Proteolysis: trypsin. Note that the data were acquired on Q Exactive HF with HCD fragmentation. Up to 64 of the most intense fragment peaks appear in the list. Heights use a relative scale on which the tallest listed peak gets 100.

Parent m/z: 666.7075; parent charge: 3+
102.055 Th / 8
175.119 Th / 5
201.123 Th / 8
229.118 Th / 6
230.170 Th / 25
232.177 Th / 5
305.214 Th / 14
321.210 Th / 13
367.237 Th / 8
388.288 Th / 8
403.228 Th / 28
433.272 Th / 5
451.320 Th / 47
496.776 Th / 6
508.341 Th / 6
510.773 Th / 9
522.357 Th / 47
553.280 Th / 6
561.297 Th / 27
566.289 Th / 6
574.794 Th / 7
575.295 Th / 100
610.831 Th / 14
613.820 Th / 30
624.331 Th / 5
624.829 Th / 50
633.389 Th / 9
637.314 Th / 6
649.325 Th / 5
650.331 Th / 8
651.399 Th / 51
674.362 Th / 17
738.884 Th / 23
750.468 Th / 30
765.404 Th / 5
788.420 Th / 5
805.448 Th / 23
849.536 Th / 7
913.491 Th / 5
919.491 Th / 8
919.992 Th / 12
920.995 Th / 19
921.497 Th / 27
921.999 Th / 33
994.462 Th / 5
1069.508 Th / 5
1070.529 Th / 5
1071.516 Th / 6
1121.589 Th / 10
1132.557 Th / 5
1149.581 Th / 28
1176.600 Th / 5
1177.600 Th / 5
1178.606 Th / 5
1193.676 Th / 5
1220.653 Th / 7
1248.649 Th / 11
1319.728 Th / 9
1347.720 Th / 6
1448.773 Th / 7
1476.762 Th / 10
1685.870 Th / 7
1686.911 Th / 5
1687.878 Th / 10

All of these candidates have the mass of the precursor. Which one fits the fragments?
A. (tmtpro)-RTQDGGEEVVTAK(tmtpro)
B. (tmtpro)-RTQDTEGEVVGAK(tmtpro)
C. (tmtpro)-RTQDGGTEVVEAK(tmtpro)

C, that is, (tmtpro)-RTQDGGTEVVEAK(tmtpro).

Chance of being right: 0.99
Explained peaks: {"b8++": 575.30, "y3": 651.40, "b9++": 624.83, "y1": 451.32, "y2": 522.36, "y4": 750.47, "b8": 1149.58, "b4++": 403.23, "b4": 805.45, "b11++": 738.88, "b10++": 674.36, "cleaved tag": 305.21, "b9": 1248.65, "a8": 1121.59, "b11": 1476.76, "y3-H2O": 633.39, "a10": 1319.73, "b7++": 510.77, "b6": 919.49, "immonium E": 102.06, "int(EV-CO)": 201.12, "y5": 849.54, "a9": 1220.65, "a11": 1448.77, "int(EV)": 229.12, "b8-H2O++": 566.29, "b10": 1347.72, "b8-NH3": 1132.56, "y9": 1193.68, "b4-NH3": 788.42, "b12-H2O++": 765.40}